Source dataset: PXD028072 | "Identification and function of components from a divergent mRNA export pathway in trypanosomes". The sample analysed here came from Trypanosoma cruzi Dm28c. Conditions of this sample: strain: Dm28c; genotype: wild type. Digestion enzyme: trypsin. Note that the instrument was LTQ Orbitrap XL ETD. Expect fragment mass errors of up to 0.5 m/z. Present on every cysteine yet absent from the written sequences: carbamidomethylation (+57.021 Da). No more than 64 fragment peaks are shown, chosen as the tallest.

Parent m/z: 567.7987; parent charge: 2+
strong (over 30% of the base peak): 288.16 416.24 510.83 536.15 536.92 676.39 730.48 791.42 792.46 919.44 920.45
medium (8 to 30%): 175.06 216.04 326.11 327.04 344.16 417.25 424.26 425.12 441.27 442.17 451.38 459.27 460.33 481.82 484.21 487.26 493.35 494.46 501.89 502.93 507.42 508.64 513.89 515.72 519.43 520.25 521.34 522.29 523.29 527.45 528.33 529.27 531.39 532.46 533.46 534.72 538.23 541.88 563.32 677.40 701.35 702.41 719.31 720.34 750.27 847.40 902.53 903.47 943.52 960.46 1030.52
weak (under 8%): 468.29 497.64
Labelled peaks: 175.06 = y1, 216.04 = b2, 288.16 = y2, 326.11 = b3-H2O, 344.16 = b3, 416.24 = y3, 417.25 = y3 isotope, 442.17 = b4-NH3, 459.27 = b4, 460.33 = y7 2+, 510.83 = y8 2+, 563.32 = y4, 676.39 = y5, 677.40 = y5 isotope, 701.35 = b6-H2O, 719.31 = b6, 720.34 = b6 isotope, 791.42 = y6, 792.46 = y6 isotope, 847.40 = b7, 919.44 = y7, 920.45 = y7 isotope, 943.52 = b8-NH3, 960.46 = b8
Best candidate: NTQDLFQLR
Posterior probability: 0.50
Lower-ranked matches: NTQDLFQIR (0.50)
Measured neutral mass: 1133.583 Da